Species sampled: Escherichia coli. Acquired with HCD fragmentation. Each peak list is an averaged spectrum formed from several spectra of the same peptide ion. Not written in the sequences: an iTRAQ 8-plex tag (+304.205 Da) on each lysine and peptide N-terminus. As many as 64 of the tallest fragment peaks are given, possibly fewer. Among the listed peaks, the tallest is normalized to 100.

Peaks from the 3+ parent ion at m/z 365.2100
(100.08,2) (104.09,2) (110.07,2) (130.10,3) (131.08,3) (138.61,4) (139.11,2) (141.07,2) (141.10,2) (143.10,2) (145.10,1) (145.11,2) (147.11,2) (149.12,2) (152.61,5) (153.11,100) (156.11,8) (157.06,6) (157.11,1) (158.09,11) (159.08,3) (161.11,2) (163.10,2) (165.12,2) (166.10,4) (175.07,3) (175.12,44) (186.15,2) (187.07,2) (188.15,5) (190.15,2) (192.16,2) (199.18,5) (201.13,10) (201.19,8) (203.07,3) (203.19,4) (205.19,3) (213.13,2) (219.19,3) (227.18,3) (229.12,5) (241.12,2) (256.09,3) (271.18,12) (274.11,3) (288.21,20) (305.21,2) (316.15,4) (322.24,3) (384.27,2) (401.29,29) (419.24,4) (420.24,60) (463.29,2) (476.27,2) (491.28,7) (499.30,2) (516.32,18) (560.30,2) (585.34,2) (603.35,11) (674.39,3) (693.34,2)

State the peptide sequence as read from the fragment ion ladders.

Precursor m/z = 365.2100, charge = 3+, neutral mass = 1092.608 Da.

Start at 19.018 (water plus a proton) and follow the y series from the C-terminus:
y1 175.12: +156.10 = R
y2 288.21: +113.09 = L/I
y3 401.29: +113.08 = L/I
y4 516.32: +115.03 = D
y5 603.35: +87.03 = S
y6 674.39: +71.04 = A
From the last y ion to the intact peptide (MH+): 419.23 = D with the terminal +304.21

Starting from a proton (1.007), the b series reads from the N-terminus:
b1 420.24: +419.23 = D with the terminal +304.21
b2 491.28: +71.04 = A
b4 693.34: +202.06 = a gap that may be A + M, or C + V, or D + S (this step gives no order)
Between the last b ion and the whole peptide (MH+ - H2O): 382.26 = an unread stretch

The matched peptide reads DASDLLR and has a calculated mass of 1092.608 Da. Note that the steps do not separate L from I.

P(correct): 99%
Fragment assignments:
131.08 internal-AS-CO
141.07 internal-AS-H2O
157.11 y1-H2O
158.09 y1-NH3
159.08 internal-AS
175.07 internal-SD-CO
175.12 y1
199.18 internal-LL-CO
201.13 internal-DL-CO
203.07 internal-SD
227.18 internal-LL
229.12 internal-DL
256.09 internal-ASD-H2O
271.18 y2-NH3
274.11 internal-ASD
288.21 y2
305.21 cleaved tag
316.15 internal-SDL
384.27 y3-NH3
401.29 y3
420.24 b1
463.29 a2
491.28 b2
499.30 y4-NH3
516.32 y4
560.30 b3-H2O
585.34 y5-H2O
603.35 y5
674.39 y6
693.34 b4